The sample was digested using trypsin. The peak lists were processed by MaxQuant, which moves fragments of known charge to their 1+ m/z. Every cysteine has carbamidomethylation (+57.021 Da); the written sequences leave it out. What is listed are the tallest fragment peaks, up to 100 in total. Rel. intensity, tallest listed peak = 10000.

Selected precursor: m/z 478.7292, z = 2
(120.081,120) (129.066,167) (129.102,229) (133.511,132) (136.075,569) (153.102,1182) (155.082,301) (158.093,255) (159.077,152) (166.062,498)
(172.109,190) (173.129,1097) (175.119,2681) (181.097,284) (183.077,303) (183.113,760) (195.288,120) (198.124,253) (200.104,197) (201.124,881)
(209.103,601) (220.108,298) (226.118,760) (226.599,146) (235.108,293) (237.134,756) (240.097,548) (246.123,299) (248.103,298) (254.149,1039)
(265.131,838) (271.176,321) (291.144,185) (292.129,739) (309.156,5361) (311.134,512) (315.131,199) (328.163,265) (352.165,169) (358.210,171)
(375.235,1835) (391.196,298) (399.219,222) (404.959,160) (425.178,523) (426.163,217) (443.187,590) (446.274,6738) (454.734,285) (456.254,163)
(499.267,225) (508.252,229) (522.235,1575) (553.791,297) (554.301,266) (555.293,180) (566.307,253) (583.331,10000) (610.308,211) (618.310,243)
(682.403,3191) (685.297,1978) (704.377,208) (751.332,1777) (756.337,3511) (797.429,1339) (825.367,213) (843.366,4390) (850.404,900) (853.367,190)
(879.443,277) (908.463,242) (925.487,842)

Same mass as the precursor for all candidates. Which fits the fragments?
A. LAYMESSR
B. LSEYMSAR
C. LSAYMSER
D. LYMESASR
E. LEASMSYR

C, which is LSAYMSER.

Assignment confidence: 99%
Fragment assignments:
843.366	y7
756.337	y6
175.119	y1
685.297	y5
522.235	y4
173.129	a2
254.149	b3-18
201.124	b2
183.113	b2-18
136.075	imm Y
391.196	y3
158.093	y1-17